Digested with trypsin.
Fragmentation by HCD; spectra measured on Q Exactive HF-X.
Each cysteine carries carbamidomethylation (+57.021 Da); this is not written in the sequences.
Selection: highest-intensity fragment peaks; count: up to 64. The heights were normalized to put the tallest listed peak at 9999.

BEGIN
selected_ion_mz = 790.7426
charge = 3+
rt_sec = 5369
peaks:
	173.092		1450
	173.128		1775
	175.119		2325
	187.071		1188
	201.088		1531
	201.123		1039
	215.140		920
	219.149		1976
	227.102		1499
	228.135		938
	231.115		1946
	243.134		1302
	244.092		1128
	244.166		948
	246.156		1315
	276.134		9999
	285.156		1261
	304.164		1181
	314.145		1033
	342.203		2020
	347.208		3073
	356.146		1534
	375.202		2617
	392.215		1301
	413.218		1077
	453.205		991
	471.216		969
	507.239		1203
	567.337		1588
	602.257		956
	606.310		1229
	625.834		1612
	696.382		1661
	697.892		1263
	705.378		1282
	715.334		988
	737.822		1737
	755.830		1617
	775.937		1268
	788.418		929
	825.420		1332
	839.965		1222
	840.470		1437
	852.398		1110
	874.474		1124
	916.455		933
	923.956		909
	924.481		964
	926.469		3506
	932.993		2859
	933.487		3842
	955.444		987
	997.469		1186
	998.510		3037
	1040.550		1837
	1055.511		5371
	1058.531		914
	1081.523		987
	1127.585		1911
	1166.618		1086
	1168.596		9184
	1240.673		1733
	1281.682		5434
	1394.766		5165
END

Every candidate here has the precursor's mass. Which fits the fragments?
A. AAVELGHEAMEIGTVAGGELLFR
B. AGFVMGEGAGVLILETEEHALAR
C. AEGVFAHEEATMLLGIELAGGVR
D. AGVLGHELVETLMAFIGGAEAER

The answer is B, AGFVMGEGAGVLILETEEHALAR.

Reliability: 99%
Ions assigned:
175.119: y(1)+ +R
246.156: y(2)+ +A
567.337: y(5)+ +HAL
696.382: y(6)+ +E
825.420: y(7)+ +E
413.218: y(7)++
926.469: y(8)+ +T
1055.511: y(9)+ +E
1168.596: y(10)+ +L
1281.682: y(11)+ +I
1394.766: y(12)+ +L
697.892: y(12)++
775.937: y(14)++ +GV
839.965: y(16)++ +GA
932.993: y(18)++ +GE
998.510: y(19)++ +M
276.134: b(3)+ +AGF
375.202: b(4)+ +V
924.481: y(18)-NH3++
347.208: a(4)+
187.071: internal-GE
215.140: internal-LE-CO
228.135: internal-AGV
231.115: internal-VM
243.134: internal-LE
244.092: internal-GEG
285.156: internal-GAGV
304.164: internal-GFV
840.470: y(16)++ 13C
933.487: y(18)++ 13C